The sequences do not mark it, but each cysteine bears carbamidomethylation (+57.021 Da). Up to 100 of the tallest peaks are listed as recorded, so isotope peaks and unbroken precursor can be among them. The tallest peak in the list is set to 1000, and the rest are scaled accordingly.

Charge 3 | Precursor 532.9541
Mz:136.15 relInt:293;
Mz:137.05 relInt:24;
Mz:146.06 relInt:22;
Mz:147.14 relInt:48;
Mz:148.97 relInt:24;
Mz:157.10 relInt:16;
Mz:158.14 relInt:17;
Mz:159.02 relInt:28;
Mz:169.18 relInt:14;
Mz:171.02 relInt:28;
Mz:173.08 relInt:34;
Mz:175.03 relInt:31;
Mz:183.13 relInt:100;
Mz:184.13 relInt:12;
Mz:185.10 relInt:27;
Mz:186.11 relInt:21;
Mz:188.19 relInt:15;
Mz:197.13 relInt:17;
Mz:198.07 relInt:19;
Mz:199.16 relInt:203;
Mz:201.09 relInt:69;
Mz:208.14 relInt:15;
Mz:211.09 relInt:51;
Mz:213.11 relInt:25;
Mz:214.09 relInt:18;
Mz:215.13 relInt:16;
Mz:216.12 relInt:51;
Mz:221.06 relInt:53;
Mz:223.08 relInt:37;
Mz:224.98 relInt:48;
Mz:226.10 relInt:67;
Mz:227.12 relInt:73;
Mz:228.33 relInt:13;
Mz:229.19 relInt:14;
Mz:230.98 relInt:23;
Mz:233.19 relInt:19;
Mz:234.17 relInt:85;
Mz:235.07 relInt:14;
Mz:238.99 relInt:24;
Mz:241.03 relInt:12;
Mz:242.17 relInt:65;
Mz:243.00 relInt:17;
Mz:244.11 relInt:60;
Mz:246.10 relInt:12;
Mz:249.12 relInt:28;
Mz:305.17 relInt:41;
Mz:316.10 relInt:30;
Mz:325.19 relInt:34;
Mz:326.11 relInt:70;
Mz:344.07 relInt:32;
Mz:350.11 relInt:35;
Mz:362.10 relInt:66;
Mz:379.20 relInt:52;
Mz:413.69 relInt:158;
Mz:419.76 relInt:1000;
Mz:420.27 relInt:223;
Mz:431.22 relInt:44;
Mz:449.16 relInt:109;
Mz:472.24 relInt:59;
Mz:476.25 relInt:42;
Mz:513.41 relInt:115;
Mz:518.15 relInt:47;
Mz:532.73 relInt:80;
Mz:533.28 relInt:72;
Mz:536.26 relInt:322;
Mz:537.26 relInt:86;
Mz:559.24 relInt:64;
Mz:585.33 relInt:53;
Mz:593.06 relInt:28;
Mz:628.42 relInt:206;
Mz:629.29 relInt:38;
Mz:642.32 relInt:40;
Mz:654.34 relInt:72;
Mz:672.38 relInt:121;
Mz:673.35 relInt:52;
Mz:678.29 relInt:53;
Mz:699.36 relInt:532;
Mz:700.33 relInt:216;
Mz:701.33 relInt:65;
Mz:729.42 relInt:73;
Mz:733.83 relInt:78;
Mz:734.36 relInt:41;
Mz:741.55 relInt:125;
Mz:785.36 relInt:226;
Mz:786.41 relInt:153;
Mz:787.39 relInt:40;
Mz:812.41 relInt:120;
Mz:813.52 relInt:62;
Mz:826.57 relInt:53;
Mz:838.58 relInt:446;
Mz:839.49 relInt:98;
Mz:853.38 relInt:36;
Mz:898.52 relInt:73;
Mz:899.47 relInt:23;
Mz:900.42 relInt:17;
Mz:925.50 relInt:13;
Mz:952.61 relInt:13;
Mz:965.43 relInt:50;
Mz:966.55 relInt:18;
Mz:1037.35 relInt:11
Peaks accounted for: [(147.14, "y1"), (234.17, "y2"), (305.17, "y3"), (449.16, "y5"), (536.26, "y6"), (699.36, "y7"), (812.41, "y8"), (925.50, "y9"), (678.29, "y13 2+"), (242.17, "b2"), (472.24, "b4"), (585.33, "b5"), (672.38, "b6"), (785.36, "b7"), (898.52, "b8"), (431.22, "y5-H2O"), (654.34, "b6-H2O"), (136.15, "Imm-Y"), (537.26, "y6 13C"), (700.33, "y7 13C"), (813.52, "y8 13C"), (899.47, "b8 13C")]
Potential peptides:
1. LKN[Deamidated]DISLLYSSGASK: good, 95%
Mods: deamidation on N3; Chemical formula: C70H117N17O25; Theoretical neutral mass: 1595.8407 Da; Matched intensity: 34%; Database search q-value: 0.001

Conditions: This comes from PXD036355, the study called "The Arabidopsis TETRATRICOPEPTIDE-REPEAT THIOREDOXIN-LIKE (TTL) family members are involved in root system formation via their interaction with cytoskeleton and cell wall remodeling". Material from Arabidopsis thaliana was analysed. Sample details: material: seedlings (2-week-old); extract: anti-GFP immunoprecipitate. Proteins were cut into peptides with trypsin. The instrument in this experiment was Orbitrap Fusion. MS2 resolution: low (0.5 m/z tolerance).